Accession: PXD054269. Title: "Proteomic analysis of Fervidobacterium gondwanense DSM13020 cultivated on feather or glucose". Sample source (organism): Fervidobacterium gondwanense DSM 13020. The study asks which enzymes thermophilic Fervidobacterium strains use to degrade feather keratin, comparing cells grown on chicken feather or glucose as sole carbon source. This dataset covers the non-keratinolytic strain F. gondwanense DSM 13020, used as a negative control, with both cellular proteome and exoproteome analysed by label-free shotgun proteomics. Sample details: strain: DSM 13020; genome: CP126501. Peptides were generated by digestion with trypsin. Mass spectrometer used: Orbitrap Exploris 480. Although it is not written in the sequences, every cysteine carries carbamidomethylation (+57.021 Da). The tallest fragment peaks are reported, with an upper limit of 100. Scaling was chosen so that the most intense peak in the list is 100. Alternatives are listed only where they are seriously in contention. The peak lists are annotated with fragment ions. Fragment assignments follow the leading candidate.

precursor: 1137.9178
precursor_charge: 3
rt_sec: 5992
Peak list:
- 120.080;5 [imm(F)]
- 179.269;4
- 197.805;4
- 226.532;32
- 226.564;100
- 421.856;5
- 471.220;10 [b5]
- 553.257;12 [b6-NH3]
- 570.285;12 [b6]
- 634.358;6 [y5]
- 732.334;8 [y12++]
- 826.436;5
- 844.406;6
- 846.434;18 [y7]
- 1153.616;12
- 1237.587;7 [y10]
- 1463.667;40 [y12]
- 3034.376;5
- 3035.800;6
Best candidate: AGNVEVPLVLQMGSLVDLLPEDFEPDWTSLK (toss-up)
Precursor neutral mass: 3410.732 Da